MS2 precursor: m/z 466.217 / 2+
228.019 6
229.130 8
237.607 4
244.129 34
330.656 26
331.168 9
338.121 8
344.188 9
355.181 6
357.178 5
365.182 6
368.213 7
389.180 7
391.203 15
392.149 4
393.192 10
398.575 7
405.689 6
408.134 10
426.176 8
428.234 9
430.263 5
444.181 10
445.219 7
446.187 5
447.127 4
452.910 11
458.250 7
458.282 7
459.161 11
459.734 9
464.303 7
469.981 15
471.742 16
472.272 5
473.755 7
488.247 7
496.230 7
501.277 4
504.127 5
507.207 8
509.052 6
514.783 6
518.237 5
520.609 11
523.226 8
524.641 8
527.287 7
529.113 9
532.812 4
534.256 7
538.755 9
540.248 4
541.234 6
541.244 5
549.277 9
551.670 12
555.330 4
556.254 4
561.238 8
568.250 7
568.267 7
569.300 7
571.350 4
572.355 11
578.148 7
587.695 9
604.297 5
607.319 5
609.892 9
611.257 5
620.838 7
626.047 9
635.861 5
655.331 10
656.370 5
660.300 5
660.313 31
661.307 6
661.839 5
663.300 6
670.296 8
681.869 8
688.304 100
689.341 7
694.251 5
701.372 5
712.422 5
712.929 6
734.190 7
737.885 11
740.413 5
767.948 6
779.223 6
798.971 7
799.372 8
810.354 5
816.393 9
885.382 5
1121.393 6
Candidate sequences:
  DDGRPFPQ: 98%
PTMs: none
Formula: C40H58N12O14
Share of listed intensity explained: 25%
Order not fixed by the main ion series: G3-R4, P7-Q8
Fragment assignments: 688.304 (b6+) | 244.129 (y2+) | 391.203 (y3+) | 444.181 (b4+) | 816.393 (y7+) | 799.372 (y7-NH3+) | 670.296 (b6-H2O+) | 426.176 (b4-H2O+) | 523.226 (b5-H2O+) | 488.247 (y4+) | 458.250 (int(GRPF)) | 541.234 (b5+) | 701.372 (y6+)

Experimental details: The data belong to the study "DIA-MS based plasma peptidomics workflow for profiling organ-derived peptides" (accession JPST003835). In terms of species, the sample is from Mus musculus. No protease step here; the peptides were measured undigested. The peptides were measured on timsTOF HT.